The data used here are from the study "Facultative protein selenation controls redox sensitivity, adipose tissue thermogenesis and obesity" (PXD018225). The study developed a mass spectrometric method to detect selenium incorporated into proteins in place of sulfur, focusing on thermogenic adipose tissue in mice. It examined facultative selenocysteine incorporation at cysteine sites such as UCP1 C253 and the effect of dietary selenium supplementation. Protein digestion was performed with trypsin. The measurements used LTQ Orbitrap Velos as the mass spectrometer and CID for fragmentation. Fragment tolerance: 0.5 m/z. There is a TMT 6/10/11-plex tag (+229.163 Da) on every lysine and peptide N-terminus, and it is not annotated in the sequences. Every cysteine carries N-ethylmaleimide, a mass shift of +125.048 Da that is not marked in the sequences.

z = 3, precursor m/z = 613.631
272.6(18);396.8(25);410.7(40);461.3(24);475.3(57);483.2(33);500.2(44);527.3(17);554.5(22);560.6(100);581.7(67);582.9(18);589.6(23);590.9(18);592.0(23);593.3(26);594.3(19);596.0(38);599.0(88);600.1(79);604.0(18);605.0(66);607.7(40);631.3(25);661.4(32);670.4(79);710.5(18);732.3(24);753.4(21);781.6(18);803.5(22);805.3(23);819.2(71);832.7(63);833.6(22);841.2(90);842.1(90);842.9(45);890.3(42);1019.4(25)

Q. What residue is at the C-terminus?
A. The residue is arginine (R).

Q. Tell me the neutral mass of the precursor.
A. The value is 1837.871 Da, the product of (m/z − 1.00728) and 3.

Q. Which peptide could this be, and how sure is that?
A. TGRFEEASTMPCR, probability 99%

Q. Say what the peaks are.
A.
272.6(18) b3 2+;396.8(25) n/a;410.7(40) y6 2+ or b5 2+;461.3(24) n/a;475.3(57) b6 2+;483.2(33) n/a;500.2(44) y3;527.3(17) b3-NH3;554.5(22) b8 2+;560.6(100) n/a;581.7(67) n/a;582.9(18) n/a;589.6(23) n/a;590.9(18) n/a;592.0(23) n/a;593.3(26) n/a;594.3(19) n/a;596.0(38) b9-H2O 2+;599.0(88) n/a;600.1(79) n/a;604.0(18) n/a;605.0(66) b9 2+;607.7(40) prec-H2O 3+;631.3(25) y4;661.4(32) b10-H2O 2+;670.4(79) b10 2+;710.5(18) n/a;732.3(24) y5;753.4(21) n/a;781.6(18) n/a;803.5(22) b5-NH3;805.3(23) n/a;819.2(71) n/a;832.7(63) b12 2+;833.6(22) n/a;841.2(90) n/a;842.1(90) n/a;842.9(45) n/a;890.3(42) y7;1019.4(25) y8